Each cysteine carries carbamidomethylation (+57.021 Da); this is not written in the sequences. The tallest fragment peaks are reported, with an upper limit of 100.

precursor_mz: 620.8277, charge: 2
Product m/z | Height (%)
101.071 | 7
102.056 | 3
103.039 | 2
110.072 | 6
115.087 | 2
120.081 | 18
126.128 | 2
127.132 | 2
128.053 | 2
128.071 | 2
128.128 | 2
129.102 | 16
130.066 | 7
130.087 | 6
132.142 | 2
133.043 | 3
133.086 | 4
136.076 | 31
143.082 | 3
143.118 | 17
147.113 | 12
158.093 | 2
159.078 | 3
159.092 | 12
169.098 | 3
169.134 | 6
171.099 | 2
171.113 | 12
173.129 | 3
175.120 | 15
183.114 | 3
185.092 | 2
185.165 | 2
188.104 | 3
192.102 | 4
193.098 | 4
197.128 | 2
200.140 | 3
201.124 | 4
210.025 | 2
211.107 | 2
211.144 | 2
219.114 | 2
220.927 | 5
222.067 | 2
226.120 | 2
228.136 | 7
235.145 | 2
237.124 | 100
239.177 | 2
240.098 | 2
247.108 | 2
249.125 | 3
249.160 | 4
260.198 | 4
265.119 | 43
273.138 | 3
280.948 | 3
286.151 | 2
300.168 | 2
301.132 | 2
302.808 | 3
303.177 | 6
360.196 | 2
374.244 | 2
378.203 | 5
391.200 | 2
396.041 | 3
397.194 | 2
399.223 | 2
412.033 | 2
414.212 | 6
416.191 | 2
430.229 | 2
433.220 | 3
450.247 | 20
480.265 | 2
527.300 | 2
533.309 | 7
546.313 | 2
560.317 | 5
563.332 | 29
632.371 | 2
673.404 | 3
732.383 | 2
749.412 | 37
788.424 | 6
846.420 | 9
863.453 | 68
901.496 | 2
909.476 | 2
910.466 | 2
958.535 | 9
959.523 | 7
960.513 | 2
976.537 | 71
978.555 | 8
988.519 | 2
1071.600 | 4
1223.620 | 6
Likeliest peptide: TYLNWFLQR
Chance of being right: 80%
Close rivals: TYLNWLFQR [20%]
Measured neutral mass: 1239.641 Da
Annotation (top candidate):
- imm(Q), 101.07
- imm(F), 120.08
- imm(Y), 136.08
- y1-NH3, 158.09
- imm(W), 159.09
- y1, 175.12
- internal LN-CO, 200.14
- internal LN, 228.14
- a2, 237.12
- b2-H2O, 247.11
- b2, 265.12
- y2-NH3, 286.15
- internal NW, 301.13
- y2, 303.18
- b3-H2O, 360.20
- b3, 378.20
- internal YLN, 391.20
- internal LNW, 414.21
- y4, 563.33
- y5-NH3, 732.38
- y5, 749.41
- y6-NH3, 846.42
- y6, 863.45
- y7, 976.54

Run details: Organism of origin: Mus musculus. Sample details: material: testis; genotype: wild type; treatment: anti-DNALI1 immunoprecipitation; extract: anti-DNALI1 immunoprecipitate; method: Orbitrap Fusion HCD DDA. Proteolytic enzyme: trypsin. Charge deconvolution was applied to those fragments whose charge was readable.